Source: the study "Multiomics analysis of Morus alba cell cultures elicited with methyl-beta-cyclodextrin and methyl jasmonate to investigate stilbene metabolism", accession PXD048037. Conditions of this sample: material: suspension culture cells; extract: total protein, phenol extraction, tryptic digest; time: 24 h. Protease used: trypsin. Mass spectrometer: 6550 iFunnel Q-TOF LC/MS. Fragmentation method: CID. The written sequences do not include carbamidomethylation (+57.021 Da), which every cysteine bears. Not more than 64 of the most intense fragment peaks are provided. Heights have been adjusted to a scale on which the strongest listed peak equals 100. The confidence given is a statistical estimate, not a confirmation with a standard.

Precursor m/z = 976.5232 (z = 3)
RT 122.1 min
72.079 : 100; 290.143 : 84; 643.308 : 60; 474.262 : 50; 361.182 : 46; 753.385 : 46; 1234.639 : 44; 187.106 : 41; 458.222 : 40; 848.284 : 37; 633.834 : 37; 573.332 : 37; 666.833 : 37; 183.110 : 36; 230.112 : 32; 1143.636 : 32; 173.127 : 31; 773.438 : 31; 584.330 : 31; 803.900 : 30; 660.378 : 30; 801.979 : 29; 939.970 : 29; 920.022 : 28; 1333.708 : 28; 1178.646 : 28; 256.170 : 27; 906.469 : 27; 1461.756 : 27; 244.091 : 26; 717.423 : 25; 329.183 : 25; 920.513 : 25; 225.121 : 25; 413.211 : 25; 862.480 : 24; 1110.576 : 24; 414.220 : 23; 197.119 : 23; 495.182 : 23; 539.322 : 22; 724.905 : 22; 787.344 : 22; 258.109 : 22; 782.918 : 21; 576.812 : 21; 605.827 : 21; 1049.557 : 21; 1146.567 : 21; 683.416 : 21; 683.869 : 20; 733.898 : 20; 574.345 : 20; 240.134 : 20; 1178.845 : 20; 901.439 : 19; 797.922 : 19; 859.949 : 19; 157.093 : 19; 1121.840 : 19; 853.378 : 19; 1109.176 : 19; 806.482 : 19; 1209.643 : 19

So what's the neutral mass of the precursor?
The m/z less the proton mass (1.00728), all multiplied by 3, is 2926.548 Da.

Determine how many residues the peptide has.
Length: 29 residues.

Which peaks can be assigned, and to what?
290.143: y2 +DR | 361.182: y3 +A | 474.262: y4 +L | 573.332: y5 +V | 660.378: y6 +S | 773.438: y7 +L | 920.513: y8 +F | 1049.557: y9 +E | 1234.639: y11 +GQ | 1333.708: y12 +V | 1461.756: y14 +GA | 859.949: y17(2+) +GVT | 1178.646: y24(2+) | 329.183: b3 +SLQ | 458.222: b4 +E | 643.308: b6 +NA | 1110.576: b11 | 1209.643: b12 +V | 183.110: b2-18 | 173.127: a2 | 187.106: internal SV | 230.112: internal TGA | 244.091: internal EN | 258.109: internal QE | 72.079: imm V

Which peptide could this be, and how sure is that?
SLQENAPSLAVVGVTGAVGQEFLSVLADR
ID confidence: 0.99